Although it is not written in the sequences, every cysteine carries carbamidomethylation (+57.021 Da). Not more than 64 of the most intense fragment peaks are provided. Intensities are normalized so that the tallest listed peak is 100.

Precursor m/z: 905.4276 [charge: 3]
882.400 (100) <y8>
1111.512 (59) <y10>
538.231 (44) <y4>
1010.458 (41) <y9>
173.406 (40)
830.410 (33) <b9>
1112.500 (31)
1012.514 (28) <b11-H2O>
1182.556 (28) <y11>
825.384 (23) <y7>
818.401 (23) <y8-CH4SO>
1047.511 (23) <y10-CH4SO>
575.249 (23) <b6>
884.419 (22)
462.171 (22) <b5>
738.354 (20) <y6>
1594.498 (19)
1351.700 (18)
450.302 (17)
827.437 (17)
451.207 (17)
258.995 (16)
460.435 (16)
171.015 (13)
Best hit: ADSGMIAALTVLEEMATQGSSLSEM[Oxidation]R (0.90)
Calculated mass: 2713.2609 Da | Precursor error: +0.0 ppm | Explained intensity: 67% | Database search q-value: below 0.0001 | Source protein: Phosphomannomutase/phosphoglucomutase (algC, A0A0D8FVV0) | Location: 334-359 | Protein's organism: Ferrimicrobium acidiphilum | Neutral mass: 2713.261 Da | Order not fixed by the main ion series: A1-M5, A7-L9, T10-M15, S21-L22, S23-R26

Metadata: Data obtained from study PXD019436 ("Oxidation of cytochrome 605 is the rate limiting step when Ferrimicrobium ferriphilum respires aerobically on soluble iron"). In terms of species, the sample is from Ferrimicrobium acidiphilum DSM 19497. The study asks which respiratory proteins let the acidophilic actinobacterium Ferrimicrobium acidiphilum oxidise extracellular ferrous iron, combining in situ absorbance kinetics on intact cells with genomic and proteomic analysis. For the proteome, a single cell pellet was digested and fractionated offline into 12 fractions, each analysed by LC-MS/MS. Experimental condition: strain: DSM 19497; material: cells. Protease used: trypsin. MS/MS on Orbitrap Fusion, fragmentation by HCD.